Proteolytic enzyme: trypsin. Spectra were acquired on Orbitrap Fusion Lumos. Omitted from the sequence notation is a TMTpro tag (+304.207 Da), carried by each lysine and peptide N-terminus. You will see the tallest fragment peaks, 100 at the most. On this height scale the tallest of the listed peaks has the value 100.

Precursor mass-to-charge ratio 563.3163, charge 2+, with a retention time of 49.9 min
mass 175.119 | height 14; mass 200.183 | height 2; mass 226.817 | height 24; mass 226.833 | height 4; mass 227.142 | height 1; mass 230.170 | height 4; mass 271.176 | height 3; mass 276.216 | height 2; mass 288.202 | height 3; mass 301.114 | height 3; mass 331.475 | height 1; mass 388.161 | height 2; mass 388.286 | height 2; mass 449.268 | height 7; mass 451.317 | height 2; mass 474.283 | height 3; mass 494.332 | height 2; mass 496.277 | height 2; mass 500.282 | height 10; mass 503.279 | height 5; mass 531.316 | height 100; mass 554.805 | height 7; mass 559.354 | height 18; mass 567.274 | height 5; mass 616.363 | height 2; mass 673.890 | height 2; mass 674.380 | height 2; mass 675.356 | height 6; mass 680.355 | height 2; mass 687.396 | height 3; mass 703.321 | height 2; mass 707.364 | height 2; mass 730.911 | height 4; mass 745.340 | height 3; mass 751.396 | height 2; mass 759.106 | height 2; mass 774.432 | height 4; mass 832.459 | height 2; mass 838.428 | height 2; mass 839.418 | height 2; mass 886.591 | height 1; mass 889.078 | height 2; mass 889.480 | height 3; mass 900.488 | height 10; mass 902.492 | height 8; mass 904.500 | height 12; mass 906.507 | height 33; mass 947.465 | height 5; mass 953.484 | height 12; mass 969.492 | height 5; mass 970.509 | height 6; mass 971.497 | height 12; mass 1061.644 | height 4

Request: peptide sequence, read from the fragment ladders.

The precursor at m/z 563.3163 with charge 2+ has a neutral mass of 1124.618 Da.

y ladder, read from the C-terminal end, beginning with water plus a proton (19.018):
y1 175.119: +156.101 = R
y2 288.202: +113.083 = L/I
y? 559.354: +271.152 = a stretch that the mass alone does not identify
y? 674.380: +115.026 = D
From the last y ion to the intact peptide (MH+): 451.25 = M(+15.99) with the terminal +304.21

Here is the b series, read from the N-terminus and starting from a proton (1.007):
b2 567.274: +566.267 = a gap, perhaps D + M(+15.99), after taking off the terminal +304.21
b3 680.355: +113.081 = L/I
b4 751.396: +71.041 = A
b5 838.428: +87.032 = S
Beyond the last b ion, up to the whole peptide (MH+, less water): 269.19 = a gap, perhaps L/I + R

Calculated mass 1124.618 Da; matched peptide M[Oxidation]DLASLR. These steps cannot tell L from I.

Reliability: 0.99
Marked peaks: 175.119 y1; 271.176 y2-NH3; 288.202 y2; 503.279 b2-CH4SO; 531.316 prec-CH4SO(2+); 554.805 prec-NH3(2+); 559.354 y5; 567.274 b2; 616.363 b3-CH4SO; 674.380 y6; 680.355 b3; 687.396 b4-CH4SO; 751.396 b4; 774.432 b5-CH4SO; 838.428 b5